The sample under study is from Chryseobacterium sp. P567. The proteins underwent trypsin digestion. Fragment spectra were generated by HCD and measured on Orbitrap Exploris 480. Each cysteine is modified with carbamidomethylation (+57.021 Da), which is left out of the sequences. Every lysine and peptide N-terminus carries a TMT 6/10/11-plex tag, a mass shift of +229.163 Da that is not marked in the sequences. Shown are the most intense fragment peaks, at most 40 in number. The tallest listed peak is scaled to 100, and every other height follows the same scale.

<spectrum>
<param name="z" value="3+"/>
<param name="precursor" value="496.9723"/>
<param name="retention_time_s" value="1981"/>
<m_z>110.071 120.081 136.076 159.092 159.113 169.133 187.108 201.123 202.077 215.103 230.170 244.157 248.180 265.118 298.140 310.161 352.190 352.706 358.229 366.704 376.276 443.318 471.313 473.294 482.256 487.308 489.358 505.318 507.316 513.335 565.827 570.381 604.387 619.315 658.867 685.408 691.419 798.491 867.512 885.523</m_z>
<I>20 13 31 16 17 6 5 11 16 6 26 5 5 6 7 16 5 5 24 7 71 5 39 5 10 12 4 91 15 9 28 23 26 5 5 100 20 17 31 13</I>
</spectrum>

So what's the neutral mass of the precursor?
It comes to 1487.895 Da, via (m/z − 1.00728) × 3.

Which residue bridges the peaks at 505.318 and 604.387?
It works out to 99.069, which fits valine (V) (residue mass 99.068).

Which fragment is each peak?
376.276: y1 +K; 505.318: y2 +E; 604.387: y3 +V; 691.419: y4 +S; 358.229: b1 +Q; 471.313: b2 +I; 570.381: b3 +V; 685.408: b4 +D; 798.491: b5 +L; 885.523: b6 +S; 487.308: y2-H2O; 244.157: y2-H2O²⁺; 867.512: b6-H2O; 443.318: a2; 159.113: internal SV-CO; 187.108: internal SV; 201.123: internal LS; 215.103: internal VD; 230.170: whole tag

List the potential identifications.
QIVDLSVEK [0.99]

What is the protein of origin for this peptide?
Cytochrome C biogenesis protein CcsB (EU348_22100, A0A411DTT0, Chryseobacterium indologenes), residues 313 to 321.

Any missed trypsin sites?
Zero missed sites.